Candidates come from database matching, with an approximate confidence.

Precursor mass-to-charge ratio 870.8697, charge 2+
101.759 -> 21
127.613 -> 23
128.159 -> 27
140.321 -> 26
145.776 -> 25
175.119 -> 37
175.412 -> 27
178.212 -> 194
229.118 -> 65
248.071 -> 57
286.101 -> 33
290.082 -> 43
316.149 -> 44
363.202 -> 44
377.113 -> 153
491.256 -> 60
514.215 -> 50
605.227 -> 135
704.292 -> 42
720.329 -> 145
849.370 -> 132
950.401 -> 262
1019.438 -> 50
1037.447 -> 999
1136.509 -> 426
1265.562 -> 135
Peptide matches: {"LDSC[+57.0215]EVSTENDQSTR": "99%"}
PTMs: carbamidomethylation on C4 | Precursor error: -1.1 ppm | Backbone bonds with an ion: 10 of 14 | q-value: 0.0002 | Observed mass: 1739.725 Da | Cleavage: one end was not made by the enzyme
Ion assignments: {"y1": 175.119, "y3": 363.202, "y4": 491.256, "y6": 720.329, "y7": 849.370, "y9": 1037.447, "y10": 1136.509, "y11": 1265.562, "b2": 229.118, "b3": 316.149, "b5": 605.227, "b6": 704.292, "y9-H2O": 1019.438, "int SC[+57.0215]": 248.071, "int C[+57.0215]E": 290.082, "int SC[+57.0215]E": 377.113}

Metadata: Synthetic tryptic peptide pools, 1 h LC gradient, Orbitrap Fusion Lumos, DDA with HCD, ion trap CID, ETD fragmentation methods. Experimental condition: run type: standard; material: synthetic tryptic peptide pool. The spectra were recorded with HCD fragmentation. No biological sample was used; the peptides were synthesised.